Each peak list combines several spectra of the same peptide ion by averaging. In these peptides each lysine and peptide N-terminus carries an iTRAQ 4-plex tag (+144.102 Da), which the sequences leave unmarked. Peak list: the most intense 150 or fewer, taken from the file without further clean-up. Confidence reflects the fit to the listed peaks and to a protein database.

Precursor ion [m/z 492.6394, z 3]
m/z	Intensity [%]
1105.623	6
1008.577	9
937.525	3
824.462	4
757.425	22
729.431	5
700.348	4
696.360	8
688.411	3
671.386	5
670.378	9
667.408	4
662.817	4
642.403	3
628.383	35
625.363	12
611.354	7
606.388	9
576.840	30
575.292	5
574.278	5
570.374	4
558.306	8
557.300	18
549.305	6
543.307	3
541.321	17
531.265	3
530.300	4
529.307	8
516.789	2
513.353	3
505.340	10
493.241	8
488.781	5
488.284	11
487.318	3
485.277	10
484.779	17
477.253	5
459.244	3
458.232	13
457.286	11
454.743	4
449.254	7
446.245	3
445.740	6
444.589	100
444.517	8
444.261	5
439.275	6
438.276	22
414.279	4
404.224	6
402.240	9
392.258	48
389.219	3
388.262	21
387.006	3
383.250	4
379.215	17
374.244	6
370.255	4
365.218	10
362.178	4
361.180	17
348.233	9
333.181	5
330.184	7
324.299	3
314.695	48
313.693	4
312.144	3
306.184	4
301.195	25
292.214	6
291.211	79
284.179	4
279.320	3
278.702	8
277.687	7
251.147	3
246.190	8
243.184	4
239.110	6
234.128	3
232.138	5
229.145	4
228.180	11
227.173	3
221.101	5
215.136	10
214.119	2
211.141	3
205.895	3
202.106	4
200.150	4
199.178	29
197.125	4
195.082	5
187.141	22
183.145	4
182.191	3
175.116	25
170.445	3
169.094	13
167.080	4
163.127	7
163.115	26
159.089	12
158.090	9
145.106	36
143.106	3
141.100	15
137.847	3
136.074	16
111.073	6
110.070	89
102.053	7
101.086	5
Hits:
* RVLDELTLTK, secure, 99%
Mods: only the fixed ones; Formula: C60[13C]6H118N16[15N]2O19; Bonds covered: 7 of 9
Ion assignments: {"102.053": "imm(E)", "145.106": "cleaved tag", "291.211": "y1", "292.214": "y1 M+1", "306.184": "b4-NH3++", "314.695": "b4++", "374.244": "y2-H2O", "379.215": "b5++", "383.250": "b2-NH3", "392.258": "y2", "505.340": "y3", "513.353": "b3", "530.300": "y8-NH3++", "606.388": "y4", "611.354": "b4-NH3", "628.383": "b4", "729.431": "a5", "757.425": "b5"}

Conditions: Taxonomy: Arabidopsis thaliana. How were the ions fragmented? By HCD.